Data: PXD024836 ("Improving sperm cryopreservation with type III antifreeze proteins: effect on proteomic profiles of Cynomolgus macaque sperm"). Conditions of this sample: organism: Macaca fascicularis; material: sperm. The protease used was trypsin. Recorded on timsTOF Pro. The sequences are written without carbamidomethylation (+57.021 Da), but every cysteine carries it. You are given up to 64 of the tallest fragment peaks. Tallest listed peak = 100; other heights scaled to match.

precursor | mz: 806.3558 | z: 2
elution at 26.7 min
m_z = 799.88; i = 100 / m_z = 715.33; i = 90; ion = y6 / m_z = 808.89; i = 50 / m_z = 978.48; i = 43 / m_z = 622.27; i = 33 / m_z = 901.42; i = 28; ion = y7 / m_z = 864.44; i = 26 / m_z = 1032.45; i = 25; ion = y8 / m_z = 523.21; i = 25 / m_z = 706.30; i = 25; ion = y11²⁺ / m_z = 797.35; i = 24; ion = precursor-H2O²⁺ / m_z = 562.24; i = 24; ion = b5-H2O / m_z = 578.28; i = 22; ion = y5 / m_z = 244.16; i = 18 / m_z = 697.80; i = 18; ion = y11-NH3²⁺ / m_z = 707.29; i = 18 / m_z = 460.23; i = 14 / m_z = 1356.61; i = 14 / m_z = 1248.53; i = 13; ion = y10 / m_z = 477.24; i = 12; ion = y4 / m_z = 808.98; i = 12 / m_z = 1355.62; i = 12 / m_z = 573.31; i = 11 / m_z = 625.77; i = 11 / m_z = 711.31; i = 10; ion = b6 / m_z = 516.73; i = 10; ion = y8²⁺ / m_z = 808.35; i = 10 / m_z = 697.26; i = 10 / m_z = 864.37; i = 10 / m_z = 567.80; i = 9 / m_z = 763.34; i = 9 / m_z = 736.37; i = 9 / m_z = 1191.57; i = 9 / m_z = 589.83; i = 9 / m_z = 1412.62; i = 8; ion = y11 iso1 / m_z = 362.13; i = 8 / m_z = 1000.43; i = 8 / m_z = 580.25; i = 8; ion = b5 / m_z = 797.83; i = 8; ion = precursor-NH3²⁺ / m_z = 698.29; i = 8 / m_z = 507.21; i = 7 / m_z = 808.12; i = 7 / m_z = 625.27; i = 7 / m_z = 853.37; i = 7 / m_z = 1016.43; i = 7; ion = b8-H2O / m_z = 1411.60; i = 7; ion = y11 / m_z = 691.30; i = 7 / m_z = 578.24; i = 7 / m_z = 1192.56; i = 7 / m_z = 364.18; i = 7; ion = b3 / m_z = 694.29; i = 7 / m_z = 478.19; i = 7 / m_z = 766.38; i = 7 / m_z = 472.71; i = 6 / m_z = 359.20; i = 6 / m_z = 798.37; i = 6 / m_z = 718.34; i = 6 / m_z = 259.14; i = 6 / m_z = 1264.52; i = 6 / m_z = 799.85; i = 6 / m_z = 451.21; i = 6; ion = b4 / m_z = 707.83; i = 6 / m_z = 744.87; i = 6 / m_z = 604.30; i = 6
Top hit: SIYSEMWHTQSSR, 99%
PTMs: none; Molecular formula: C69H102N20O23S; Error: -11.0 ppm; Share of listed intensity explained: 36%; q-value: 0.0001; Specificity: one end was not made by the enzyme; Order not fixed by the main ion series: S1-I2, Q10-R13